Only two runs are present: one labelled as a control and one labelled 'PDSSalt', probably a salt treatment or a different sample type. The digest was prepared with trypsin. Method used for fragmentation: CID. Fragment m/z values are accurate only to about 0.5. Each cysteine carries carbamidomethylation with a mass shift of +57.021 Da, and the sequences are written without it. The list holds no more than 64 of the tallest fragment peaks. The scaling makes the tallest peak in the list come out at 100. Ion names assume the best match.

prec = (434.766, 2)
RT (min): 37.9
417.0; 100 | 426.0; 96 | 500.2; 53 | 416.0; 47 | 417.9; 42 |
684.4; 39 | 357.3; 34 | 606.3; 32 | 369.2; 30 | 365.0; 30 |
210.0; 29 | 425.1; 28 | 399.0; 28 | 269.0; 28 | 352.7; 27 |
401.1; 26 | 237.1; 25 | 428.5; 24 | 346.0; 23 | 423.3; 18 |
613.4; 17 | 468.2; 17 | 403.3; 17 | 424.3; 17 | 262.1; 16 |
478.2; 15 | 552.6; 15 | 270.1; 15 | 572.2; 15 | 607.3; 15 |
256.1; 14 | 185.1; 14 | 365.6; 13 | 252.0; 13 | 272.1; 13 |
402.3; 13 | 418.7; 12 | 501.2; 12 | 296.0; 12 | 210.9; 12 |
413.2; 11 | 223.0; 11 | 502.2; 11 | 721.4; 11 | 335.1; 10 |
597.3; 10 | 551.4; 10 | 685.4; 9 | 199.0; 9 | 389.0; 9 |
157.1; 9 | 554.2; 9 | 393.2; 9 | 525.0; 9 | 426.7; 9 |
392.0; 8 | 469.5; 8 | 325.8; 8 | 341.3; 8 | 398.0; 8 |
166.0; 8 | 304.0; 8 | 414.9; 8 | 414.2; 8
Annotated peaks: 272.1 is y2 +PR, 401.1 is y3 +E, 500.2 is y4 +V, 613.4 is y5 +L, 684.4 is y6 +A, 185.1 is b2 +AL, 256.1 is b3 +A, 369.2 is b4 +L, 468.2 is b5 +V, 597.3 is b6 +E, 157.1 is a2 or y1-H2O, 426.0 is parent-H2O++, 501.2 is y4 isotope, 685.4 is y6 isotope
Best match: ALALVEPR (confident, 99%)
Mods: none | Theoretical neutral mass: 867.5178 Da | Cleavages seen: 5 of 7 | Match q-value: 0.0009 | Residues whose order the peaks leave open: A1-L2, P7-R8